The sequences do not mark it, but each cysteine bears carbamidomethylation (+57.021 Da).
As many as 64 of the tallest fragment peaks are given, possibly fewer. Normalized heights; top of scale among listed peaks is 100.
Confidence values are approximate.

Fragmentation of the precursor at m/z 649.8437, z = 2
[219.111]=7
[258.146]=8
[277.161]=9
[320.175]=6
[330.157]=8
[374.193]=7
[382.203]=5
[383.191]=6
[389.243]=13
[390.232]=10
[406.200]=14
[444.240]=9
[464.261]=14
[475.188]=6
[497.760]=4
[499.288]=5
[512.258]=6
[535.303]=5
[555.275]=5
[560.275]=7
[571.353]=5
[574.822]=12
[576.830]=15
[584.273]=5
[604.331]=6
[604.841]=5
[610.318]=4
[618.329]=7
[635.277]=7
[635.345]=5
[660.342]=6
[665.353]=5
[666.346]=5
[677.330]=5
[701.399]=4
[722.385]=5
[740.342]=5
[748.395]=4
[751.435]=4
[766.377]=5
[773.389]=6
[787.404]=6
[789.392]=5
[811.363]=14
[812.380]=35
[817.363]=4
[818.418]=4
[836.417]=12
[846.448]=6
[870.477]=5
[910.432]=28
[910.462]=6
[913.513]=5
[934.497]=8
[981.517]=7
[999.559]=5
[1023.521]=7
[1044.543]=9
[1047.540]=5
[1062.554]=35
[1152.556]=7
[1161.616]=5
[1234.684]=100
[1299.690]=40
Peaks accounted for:
ion	m/z
y(2)-H2O	258.146
y(3)	389.243
b(7) 2+	406.200
b(4)	464.261
b(5)	535.303
y(5)-NH3	618.329
y(5)	635.345
b(7)	811.363
b(8)-CH4SO	846.448
b(8)	910.432
y(8)	934.497
b(9)	1023.521
y(9)-H2O	1044.543
y(9)	1062.554
b(10)	1152.556
y(10)	1161.616
Candidate peptides: {"HVQVAEM[Oxidation]VIEK": "99%"}
Theoretical neutral mass: 1297.6700 Da; Precursor mass error: +2.2 ppm; Explained intensity: 29%; Bonds covered: 10 of 10; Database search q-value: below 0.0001

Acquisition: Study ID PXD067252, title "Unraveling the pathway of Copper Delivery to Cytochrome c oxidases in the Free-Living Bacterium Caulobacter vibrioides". The biological source of the sample is Caulobacter vibrioides NA1000. Proteins were digested with trypsin. The measurements were made on timsTOF Pro.